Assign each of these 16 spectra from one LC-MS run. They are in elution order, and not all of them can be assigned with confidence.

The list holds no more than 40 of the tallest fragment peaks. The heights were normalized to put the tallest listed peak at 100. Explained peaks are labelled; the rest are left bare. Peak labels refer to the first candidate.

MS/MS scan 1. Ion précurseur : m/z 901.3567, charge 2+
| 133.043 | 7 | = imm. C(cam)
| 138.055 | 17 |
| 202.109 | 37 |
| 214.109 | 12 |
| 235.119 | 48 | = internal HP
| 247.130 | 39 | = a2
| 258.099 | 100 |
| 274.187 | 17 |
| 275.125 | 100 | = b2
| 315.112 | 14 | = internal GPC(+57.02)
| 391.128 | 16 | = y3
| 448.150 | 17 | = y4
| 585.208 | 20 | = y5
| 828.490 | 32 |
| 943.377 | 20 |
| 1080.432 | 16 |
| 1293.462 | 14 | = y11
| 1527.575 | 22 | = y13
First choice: HHPHGHDFHDHGPC(+57.02)D
How sure: highly likely
Intensity explained: 54%
Protein match: Histidine-rich glycoprotein (hrg, A0A915VF08)
Protein's organism: Equus caballus
Stretches of unproven order: P3-H4, G5-D10, P13-D15

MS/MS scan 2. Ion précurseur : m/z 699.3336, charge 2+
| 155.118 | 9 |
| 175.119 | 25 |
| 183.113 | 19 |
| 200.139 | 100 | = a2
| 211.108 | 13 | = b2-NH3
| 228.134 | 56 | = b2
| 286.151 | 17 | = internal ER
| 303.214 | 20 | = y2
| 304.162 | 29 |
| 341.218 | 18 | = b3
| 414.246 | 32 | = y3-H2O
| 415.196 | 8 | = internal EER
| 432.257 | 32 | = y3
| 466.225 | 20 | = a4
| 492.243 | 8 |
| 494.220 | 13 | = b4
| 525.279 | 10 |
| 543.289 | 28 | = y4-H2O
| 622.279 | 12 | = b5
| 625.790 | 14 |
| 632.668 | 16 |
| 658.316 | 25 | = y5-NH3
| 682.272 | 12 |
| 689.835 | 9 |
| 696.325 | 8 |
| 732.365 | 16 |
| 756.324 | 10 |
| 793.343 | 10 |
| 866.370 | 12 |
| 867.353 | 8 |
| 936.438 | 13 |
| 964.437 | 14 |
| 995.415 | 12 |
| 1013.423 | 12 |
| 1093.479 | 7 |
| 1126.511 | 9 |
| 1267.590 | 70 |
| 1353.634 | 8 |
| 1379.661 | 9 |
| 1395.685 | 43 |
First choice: NLIEQTNEERK with an aluminium ion in place of three protons (+23.958 Da); the site is not settled
How sure: highly likely
Protein match: Clusterin (CLU, Q29482)
Protein's organism: Equus caballus

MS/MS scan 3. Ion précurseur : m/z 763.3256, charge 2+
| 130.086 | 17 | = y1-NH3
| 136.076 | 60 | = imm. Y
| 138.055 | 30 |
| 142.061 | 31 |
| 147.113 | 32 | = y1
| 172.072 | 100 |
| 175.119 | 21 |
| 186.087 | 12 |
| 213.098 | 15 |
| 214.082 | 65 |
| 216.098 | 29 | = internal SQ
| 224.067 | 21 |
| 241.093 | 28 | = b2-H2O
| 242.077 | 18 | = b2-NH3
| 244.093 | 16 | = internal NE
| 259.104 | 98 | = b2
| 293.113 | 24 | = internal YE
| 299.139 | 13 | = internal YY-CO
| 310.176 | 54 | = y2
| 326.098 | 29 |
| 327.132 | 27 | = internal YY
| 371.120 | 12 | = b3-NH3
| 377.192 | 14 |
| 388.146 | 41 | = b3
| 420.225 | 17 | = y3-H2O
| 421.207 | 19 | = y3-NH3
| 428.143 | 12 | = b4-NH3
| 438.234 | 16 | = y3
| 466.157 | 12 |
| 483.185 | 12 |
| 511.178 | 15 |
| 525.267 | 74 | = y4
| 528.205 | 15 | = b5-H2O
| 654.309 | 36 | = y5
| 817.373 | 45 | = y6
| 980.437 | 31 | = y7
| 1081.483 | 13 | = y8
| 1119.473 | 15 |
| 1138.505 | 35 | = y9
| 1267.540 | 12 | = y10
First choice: (+57.02)-SNEGTYYESQYK
How sure: more likely than not

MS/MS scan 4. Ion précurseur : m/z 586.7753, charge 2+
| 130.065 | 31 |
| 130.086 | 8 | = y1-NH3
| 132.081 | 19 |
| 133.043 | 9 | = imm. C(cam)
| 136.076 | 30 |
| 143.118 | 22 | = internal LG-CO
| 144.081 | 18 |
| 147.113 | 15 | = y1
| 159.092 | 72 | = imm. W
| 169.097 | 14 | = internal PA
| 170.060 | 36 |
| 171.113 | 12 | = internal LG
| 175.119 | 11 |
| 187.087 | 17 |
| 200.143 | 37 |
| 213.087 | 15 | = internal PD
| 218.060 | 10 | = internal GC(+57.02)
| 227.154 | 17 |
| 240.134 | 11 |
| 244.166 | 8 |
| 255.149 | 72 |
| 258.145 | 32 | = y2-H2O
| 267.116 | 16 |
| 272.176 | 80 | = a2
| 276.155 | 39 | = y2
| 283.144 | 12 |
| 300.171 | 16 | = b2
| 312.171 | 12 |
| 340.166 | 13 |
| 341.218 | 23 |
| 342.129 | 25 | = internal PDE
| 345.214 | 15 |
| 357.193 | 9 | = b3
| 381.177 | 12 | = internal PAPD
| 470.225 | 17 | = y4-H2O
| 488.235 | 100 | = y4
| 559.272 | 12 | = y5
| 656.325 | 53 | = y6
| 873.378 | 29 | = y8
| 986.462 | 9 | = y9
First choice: WLGC(+57.02)PAPDEK
How sure: almost certain
Intensity explained: 61%
Protein match: Vitronectin (VTN, F6V881)
Protein's organism: Equus caballus
Stretches of unproven order: P7-D8

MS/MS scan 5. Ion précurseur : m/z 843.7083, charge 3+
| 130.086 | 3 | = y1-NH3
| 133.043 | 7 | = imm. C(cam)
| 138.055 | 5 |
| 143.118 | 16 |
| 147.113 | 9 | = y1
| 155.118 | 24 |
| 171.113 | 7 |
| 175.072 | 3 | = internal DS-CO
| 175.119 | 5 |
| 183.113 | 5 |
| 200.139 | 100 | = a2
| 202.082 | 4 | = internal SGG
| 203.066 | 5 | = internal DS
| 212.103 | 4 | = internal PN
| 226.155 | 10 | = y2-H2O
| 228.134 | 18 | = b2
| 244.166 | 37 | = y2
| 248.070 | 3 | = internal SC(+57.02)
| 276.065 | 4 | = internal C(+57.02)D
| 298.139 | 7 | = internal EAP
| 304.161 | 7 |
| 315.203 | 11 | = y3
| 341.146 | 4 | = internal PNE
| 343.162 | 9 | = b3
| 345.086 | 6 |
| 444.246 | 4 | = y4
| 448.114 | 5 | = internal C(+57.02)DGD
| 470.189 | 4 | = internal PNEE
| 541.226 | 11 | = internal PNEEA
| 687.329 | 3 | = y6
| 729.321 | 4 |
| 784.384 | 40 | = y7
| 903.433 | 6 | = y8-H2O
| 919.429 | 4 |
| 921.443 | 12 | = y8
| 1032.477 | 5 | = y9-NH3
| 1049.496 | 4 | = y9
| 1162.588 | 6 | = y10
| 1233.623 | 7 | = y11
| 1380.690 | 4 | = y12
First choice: (+57.02)-GIDSC(+57.02)DGDSGGAFAIQHPNEEAPK
How sure: about even

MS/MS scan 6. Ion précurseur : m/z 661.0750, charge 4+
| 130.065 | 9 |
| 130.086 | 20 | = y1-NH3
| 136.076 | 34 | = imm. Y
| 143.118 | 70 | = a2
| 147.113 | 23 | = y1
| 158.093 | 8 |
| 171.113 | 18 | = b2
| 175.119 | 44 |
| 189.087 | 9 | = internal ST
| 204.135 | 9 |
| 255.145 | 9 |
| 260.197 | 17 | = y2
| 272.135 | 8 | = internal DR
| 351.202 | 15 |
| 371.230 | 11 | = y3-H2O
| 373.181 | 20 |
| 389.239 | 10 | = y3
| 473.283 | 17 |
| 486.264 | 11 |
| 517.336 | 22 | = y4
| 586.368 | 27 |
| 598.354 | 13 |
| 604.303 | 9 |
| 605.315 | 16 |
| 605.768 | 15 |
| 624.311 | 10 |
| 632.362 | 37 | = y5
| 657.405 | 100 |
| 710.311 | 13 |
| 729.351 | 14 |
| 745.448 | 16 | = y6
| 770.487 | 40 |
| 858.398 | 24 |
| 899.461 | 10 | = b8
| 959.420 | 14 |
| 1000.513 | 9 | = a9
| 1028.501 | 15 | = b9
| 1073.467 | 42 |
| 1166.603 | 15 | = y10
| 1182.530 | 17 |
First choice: AVSDRELQEMSTQGSNYIN(+0.98)KEIK
How sure: almost certain
Intensity explained: 41%
Protein match: Clusterin (CLU, Q29482)
Protein's organism: Equus caballus
Stretches of unproven order: A1-V2, S3-Q8, M10-Q13, G14-Y17

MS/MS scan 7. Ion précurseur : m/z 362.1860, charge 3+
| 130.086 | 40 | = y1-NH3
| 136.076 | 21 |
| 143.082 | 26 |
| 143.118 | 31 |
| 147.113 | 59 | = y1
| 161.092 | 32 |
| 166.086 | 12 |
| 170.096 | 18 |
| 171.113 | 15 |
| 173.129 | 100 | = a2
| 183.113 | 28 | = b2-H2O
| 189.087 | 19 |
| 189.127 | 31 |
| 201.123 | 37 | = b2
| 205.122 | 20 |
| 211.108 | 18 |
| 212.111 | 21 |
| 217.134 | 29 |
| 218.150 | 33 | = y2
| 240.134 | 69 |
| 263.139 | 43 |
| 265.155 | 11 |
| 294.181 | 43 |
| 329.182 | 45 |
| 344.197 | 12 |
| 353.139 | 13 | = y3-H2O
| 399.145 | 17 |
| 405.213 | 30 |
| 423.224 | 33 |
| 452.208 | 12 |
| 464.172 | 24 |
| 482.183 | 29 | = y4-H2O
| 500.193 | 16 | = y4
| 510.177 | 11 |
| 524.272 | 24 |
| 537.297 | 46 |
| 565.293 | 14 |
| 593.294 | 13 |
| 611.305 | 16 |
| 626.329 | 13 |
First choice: SLLGTLEEAK plus an aluminium ion in place of three protons (+23.958 Da), site not determined
How sure: about even

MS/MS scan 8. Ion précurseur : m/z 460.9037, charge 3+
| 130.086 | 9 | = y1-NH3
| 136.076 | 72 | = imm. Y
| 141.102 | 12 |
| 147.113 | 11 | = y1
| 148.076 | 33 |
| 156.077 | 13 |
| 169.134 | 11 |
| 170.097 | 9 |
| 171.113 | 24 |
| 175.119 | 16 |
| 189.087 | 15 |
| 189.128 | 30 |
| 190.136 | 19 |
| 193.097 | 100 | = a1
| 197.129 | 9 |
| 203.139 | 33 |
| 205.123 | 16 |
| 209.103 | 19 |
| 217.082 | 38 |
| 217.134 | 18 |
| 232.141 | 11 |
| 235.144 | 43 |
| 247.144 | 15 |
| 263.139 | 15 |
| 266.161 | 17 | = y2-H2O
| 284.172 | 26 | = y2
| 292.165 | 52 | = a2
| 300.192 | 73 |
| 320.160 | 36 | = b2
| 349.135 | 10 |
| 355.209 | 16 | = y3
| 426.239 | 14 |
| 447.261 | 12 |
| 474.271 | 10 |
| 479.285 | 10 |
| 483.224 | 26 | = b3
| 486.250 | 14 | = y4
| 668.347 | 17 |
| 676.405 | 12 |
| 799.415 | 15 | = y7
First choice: (+57.02)-YVYVAELMAHK
How sure: more likely than not

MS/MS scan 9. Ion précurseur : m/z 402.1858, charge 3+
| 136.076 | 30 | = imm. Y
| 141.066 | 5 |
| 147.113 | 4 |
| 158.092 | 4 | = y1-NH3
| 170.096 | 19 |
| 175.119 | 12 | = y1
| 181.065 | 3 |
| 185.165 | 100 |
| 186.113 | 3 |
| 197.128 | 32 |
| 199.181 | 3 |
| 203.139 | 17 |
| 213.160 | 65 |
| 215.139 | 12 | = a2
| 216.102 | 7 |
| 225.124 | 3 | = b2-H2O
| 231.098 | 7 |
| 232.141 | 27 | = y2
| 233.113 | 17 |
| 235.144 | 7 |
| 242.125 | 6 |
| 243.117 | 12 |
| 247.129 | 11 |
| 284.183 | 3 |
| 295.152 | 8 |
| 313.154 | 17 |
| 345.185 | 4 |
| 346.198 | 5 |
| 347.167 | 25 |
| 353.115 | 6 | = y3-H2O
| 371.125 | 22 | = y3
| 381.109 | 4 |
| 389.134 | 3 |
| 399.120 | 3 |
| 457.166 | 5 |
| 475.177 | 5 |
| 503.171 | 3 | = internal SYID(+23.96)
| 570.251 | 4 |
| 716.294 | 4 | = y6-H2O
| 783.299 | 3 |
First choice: ELLDSYIDGR plus an aluminium ion in place of three protons (+23.958 Da), site not determined
How sure: about even

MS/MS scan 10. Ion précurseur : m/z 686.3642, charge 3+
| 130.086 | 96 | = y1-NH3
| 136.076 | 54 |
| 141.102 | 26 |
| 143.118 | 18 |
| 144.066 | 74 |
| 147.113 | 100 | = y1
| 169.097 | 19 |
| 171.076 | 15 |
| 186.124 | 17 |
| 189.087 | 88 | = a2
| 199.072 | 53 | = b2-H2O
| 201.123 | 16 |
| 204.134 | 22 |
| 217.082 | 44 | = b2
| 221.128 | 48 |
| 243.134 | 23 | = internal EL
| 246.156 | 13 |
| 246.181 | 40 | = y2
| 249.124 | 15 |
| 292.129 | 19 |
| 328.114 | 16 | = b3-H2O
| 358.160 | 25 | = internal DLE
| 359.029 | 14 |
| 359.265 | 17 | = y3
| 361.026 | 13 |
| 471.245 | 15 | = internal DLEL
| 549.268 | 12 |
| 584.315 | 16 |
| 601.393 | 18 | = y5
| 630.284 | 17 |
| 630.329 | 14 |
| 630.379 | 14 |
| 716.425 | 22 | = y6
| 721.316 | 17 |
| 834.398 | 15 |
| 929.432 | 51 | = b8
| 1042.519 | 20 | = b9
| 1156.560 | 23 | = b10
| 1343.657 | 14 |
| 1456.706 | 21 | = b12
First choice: DTEGLRQELNK(+57.02)DLELVK
How sure: about even

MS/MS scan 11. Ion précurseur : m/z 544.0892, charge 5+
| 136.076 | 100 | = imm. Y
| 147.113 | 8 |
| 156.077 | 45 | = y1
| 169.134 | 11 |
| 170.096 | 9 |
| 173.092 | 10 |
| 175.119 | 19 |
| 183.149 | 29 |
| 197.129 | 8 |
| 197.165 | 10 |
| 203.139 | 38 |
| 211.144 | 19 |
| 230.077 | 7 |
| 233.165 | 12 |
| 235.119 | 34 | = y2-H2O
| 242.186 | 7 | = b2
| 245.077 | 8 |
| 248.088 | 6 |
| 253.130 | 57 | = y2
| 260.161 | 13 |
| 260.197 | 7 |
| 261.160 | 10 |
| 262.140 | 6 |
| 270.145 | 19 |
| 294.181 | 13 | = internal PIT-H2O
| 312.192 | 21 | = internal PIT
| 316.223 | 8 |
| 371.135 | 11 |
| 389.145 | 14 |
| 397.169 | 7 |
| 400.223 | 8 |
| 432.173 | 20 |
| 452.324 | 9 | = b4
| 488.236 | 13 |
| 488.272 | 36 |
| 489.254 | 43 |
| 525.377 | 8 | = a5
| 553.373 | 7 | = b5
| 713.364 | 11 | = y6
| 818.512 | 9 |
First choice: KIPITYDNGFLFIHTDKPVYTPH
How sure: highly likely
Intensity explained: 43%
Protein match: Complement C5 (C5, A0A9L0RMF3)
Protein's organism: Equus caballus
Stretches of unproven order: K1-I2, P3-I4, Y6-K17, P18-T21

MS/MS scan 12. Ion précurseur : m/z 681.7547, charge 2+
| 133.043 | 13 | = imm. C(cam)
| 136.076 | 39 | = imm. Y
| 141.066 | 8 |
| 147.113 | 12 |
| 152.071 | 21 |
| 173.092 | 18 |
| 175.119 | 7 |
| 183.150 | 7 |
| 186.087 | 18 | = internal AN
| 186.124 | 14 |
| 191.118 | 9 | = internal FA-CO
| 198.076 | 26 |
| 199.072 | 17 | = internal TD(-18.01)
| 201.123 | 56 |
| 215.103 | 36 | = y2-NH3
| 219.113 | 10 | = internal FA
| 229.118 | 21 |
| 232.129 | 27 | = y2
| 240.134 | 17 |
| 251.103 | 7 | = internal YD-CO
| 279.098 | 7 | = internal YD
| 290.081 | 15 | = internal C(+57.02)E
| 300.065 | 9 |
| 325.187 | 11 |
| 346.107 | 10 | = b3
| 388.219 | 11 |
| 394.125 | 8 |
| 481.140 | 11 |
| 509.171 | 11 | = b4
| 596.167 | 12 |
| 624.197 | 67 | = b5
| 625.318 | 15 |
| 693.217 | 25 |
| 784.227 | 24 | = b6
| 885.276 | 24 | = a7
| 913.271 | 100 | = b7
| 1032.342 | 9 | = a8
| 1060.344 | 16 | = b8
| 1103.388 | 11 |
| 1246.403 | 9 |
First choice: M(+15.99)TD(-18.01)YDC(+57.02)EFANV
How sure: about even
Lower-ranked matches: M(+15.99)T(-18.01)DYDC(+57.02)EFANV [less likely]; M(+15.99)TDYD(-18.01)C(+57.02)EFANV [less likely]
Protein match: Dermatopontin (DPT, A0A9L0S8Y9)
Protein's organism: Equus caballus

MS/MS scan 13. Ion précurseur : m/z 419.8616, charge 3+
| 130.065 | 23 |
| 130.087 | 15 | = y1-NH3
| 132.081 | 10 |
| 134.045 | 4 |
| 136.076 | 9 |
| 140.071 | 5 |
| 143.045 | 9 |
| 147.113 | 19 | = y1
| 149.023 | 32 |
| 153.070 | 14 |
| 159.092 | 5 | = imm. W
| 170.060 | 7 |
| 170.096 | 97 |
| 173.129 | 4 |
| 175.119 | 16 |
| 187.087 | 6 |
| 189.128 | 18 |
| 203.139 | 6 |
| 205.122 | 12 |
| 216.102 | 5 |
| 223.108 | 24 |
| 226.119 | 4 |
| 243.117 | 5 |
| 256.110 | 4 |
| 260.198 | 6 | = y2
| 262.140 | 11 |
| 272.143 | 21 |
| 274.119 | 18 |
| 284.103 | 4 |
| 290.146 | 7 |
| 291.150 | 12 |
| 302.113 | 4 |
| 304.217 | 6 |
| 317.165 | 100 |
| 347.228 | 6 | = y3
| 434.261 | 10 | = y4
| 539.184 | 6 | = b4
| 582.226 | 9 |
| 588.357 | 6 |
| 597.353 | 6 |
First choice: DWVNDGLSSLK, carrying an aluminium ion in place of three protons (+23.958 Da) at an undetermined site
How sure: about even

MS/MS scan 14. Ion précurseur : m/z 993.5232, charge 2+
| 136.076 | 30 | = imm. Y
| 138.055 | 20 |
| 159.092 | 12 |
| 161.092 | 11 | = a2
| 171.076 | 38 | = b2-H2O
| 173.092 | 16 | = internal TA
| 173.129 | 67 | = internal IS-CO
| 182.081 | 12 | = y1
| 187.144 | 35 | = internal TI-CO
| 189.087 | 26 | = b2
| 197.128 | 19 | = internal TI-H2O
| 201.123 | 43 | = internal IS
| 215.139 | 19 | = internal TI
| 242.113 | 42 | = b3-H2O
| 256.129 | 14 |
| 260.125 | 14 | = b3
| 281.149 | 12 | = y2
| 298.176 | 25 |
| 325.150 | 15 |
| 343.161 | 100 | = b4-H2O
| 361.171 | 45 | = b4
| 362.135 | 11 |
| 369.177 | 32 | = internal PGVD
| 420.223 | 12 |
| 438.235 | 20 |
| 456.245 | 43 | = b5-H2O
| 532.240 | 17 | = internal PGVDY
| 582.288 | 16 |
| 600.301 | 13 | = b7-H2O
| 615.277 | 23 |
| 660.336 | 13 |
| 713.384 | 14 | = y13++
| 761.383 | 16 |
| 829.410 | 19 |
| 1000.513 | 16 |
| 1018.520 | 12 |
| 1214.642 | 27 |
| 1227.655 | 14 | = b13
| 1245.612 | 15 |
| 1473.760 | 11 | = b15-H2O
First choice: STATISGLKPGVDYTITVY
How sure: highly likely
Intensity explained: 70%
Protein match: Fibronectin (FN1, Q28377)
Protein's organism: Equus caballus
Stretches of unproven order: S1-T2, I5-S6, G7-D13, Y14-T17

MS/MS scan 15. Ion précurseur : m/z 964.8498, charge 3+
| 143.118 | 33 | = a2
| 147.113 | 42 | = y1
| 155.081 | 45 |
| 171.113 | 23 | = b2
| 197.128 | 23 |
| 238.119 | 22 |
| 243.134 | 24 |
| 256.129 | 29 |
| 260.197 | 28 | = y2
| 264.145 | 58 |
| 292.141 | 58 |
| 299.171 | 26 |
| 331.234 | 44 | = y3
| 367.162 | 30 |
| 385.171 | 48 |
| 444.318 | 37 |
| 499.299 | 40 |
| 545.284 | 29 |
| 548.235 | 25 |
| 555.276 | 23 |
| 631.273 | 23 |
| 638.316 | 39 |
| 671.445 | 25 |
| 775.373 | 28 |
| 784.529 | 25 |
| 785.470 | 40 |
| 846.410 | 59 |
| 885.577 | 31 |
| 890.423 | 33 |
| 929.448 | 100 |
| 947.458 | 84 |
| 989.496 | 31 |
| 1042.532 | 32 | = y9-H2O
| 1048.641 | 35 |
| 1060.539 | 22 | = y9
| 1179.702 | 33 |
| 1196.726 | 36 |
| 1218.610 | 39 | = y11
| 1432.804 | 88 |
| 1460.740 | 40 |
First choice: AVLRNQEVALSGPELPGTVESVEE(+57.02)ALK
How sure: less likely
Lower-ranked matches: AVLRNQEVALSGPELPGTVESVE(+57.02)EALK [less likely]; AVLRNQEVALSGPELPGTVE(+57.02)SVEEALK [less likely]

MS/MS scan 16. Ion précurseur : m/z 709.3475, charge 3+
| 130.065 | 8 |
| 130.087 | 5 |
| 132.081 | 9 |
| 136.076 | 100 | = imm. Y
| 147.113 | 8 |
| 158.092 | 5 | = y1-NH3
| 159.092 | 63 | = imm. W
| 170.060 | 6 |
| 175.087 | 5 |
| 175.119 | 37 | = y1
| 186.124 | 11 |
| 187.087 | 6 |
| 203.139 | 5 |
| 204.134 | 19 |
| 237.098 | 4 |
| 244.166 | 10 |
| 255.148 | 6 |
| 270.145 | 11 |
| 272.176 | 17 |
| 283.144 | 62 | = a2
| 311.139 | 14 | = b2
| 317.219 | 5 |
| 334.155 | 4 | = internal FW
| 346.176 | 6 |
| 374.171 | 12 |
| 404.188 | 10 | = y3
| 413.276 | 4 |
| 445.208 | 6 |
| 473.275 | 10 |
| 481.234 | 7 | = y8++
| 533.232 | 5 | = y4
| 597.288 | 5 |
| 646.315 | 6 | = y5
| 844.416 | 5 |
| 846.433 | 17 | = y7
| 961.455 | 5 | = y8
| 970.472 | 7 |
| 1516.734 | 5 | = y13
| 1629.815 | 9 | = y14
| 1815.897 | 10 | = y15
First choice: YFWINGDRIDSLLENDR
How sure: almost certain
Intensity explained: 65%
Protein match: Clusterin (CLU, Q29482)
Protein's organism: Equus caballus
Stretches of unproven order: Y1-F2, N5-I9, S11-L12, N15-D16

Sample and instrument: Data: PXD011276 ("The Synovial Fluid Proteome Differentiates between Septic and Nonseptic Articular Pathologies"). The sample is from Equus caballus. Experimental condition: material: synovial fluid; health: osteochondrosis; extract: ProteoMiner low-abundance protein enrichment, on-bead tryptic digest. For digestion, trypsin was used. Spectra from Q Exactive.